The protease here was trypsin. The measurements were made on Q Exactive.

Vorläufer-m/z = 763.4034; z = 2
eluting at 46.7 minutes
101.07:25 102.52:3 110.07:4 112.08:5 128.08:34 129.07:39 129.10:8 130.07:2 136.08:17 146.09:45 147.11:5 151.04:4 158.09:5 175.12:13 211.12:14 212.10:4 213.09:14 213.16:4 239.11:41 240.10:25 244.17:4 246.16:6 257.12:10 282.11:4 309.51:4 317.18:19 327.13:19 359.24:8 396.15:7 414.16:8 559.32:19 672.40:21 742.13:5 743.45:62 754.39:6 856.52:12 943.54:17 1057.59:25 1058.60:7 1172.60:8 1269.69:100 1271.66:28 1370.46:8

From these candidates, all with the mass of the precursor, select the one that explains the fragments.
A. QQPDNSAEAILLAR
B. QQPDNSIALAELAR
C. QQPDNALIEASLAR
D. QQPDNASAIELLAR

B: QQPDNSIALAELAR.

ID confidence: very strong
Identified fragments: 101.07 is a1; 158.09 is y1-NH3; 175.12 is y1; 213.09 is internal-PD; 239.11 is b2-H2O; 240.10 is b2-NH3; 246.16 is y2; 257.12 is b2; 327.13 is internal-PDN; 359.24 is y3; 414.16 is internal-PDNS; 559.32 is y5; 672.40 is y6; 743.45 is y7; 754.39 is prec-H2O²⁺; 856.52 is y8; 943.54 is y9; 1057.59 is y10; 1269.69 is y12